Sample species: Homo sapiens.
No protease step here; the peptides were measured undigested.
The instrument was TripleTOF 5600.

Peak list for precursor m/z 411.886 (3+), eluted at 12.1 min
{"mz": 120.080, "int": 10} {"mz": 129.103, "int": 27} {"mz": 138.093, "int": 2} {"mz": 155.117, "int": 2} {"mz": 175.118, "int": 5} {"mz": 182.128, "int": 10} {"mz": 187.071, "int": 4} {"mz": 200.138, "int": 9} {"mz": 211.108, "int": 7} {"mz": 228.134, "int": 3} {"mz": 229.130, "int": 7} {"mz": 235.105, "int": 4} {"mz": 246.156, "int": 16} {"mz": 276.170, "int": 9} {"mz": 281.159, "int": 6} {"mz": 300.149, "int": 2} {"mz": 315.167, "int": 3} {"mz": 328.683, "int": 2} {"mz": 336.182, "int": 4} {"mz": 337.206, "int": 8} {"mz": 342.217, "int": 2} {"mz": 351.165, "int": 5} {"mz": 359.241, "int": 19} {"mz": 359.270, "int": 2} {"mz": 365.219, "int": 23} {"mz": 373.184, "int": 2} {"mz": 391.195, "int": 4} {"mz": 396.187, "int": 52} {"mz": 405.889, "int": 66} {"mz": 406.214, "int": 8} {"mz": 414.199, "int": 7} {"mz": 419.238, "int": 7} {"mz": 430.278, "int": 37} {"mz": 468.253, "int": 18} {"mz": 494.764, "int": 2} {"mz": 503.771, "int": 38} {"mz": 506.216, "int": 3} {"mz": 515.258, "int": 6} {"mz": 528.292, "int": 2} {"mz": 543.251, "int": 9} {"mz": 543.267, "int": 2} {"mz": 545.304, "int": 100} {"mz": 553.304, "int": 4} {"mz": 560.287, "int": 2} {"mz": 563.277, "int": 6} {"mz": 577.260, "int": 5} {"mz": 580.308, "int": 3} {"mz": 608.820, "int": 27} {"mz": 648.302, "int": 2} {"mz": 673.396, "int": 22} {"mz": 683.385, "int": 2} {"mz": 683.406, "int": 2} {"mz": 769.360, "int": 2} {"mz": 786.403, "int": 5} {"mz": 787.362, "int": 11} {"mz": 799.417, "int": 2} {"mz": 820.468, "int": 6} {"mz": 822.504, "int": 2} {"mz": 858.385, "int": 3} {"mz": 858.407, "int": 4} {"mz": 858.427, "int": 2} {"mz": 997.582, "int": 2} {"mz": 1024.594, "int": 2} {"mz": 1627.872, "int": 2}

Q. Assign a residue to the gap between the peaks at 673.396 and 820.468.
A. The residue matching the gap of 147.072 is phenylalanine (F), residue mass 147.068.

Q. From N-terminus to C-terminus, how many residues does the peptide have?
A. Its length is 11 residues.

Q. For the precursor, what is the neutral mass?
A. Neutral mass: 1232.636 Da; formula: (m/z − 1.00728) × 3.

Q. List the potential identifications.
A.
* QVADFKDALAR [99%]

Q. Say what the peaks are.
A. F immonium = 120.08; y1 = 175.12; int AD = 187.07; a2 = 200.14; b2-NH3 = 211.11; b2 = 228.13; y2-NH3 = 229.13; y2 = 246.16; int FK = 276.17; b3-H2O = 281.16; int KDA = 315.17; b6-H2O^2 = 336.18; y6^2 = 337.21; y3-NH3 = 342.22; y3 = 359.24; int DFK = 391.20; b4-H2O = 396.19; prec-H2O^3 = 405.89; prec-NH3^3 = 406.21; b4 = 414.20; y4 = 430.28; y8^2 = 468.25; b9^2 = 494.76; y9^2 = 503.77; b5-H2O = 543.25; y5 = 545.30; y10^2 = 553.30; y6 = 673.40; b7-NH3 = 787.36; y7 = 820.47; b8-NH3 = 858.41

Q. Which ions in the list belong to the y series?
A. y1, y2, y3, y4, y5, y6, y7, y8, y9 and y10.

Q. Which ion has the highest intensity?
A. The ion at m/z 545.304 is y5, corresponding to the last 5 residues (DALAR), charge 1+.

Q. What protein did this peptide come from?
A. Ribonuclease T2 (RNASET2, O00584), residues 164 to 174.

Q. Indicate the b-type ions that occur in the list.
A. b2, b4 and b9.